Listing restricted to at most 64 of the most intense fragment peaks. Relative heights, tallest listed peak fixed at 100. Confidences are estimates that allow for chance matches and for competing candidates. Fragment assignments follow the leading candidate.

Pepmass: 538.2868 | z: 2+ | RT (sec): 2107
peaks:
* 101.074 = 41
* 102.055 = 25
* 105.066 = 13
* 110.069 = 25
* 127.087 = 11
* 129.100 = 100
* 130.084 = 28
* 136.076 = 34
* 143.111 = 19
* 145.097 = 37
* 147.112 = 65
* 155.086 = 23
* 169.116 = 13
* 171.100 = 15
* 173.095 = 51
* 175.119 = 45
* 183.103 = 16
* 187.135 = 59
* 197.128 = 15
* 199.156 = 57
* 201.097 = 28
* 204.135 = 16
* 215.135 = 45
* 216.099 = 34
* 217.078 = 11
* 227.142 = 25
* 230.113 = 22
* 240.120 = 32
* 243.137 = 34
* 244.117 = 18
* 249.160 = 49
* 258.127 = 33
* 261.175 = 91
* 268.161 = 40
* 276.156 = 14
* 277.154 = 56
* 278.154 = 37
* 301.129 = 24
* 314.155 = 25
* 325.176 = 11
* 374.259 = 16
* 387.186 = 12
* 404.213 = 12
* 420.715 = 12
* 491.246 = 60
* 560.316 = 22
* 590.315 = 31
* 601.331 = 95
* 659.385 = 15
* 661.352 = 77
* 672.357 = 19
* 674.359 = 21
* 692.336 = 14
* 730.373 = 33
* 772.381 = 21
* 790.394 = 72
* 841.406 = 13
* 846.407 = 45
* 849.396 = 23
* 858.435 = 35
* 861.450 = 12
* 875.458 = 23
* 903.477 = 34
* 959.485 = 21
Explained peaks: 147.11 (y(1)), 276.16 (y(2)), 404.21 (y(3)), 491.25 (y(4)), 590.32 (y(5)), 661.35 (y(6)), 790.39 (y(7)), 903.48 (y(8)), 672.36 (b(7)), 130.08 (y(1)-NH3), 387.19 (y(3)-NH3), 772.38 (y(7)-H2O), 145.10 (a(2)), 102.06 (immonium E)
Ranked matches:
1. ATLEAVSQEK 0.99
Modified residues: none; Mass error: +3.1 ppm; Matched intensity: 24%; Bonds covered: 8 of 9; Organism: Gallus gallus; Observed mass: 1074.559 Da; Residues whose order the peaks leave open: A1-T2
Likely interfering peptide: LTQEPESIR/2 at m/z 536.79, with 175.12 (y(1)), 601.33 (y(5)), 730.37 (y(6)), 858.44 (y(7)), 959.49 (y(8))

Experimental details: The sample was prepared from Gallus gallus. Digestion of the proteins employed trypsin. Spectra from Q Exactive.